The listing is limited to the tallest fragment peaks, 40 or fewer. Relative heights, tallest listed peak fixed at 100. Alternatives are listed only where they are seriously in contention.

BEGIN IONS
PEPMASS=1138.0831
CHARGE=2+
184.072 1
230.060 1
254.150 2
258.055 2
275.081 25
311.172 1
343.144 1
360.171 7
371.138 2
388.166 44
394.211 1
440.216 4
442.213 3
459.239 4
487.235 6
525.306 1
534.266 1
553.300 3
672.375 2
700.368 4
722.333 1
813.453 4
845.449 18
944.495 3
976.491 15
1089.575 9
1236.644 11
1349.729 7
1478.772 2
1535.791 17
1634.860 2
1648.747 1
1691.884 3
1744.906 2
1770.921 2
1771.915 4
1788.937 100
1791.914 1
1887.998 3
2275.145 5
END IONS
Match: C[Carbamidomethyl]NLVPGVGELFIMPTLTNSGR (99%)
Modifications: carbamidomethylation on C1; Elemental formula: C99H163N27O30S2; Mass error: +0.7 ppm; Intensity explained: 90%; Cleavages seen: 13 of 20; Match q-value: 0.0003; Protein: Styrene monooxygenase StyA (styA1, A0ABY3YZ84); Species: Streptomyces rimosus; Neutral mass: 2274.152 Da
Labelled peaks:
  254.150 internal-VPG
  258.055 b2-NH3
  275.081 b2
  311.172 internal-PGVG
  360.171 a3
  371.138 b3-NH3
  388.166 b3
  440.216 internal-PGVGE
  459.239 a4
  487.235 b4
  534.266 y5
  553.300 internal-PGVGEL
  845.449 y8
  976.491 y9
  1089.575 y10
  1236.644 y11
  1349.729 y12
  1478.772 y13
  1535.791 y14
  1634.860 y15
  1691.884 y16
  1770.921 y17-H2O
  1771.915 y17-NH3
  1788.937 y17
  1887.998 y18

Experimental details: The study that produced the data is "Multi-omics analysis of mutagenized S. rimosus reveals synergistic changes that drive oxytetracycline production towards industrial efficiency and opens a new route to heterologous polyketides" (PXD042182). Origin (species): Streptomyces rimosus subsp. rimosus. Digestion enzyme: trypsin. Acquisition was done on Q Exactive HF. Peaks come from MaxQuant's processed lists, in which most multiply charged fragments are given as 1+.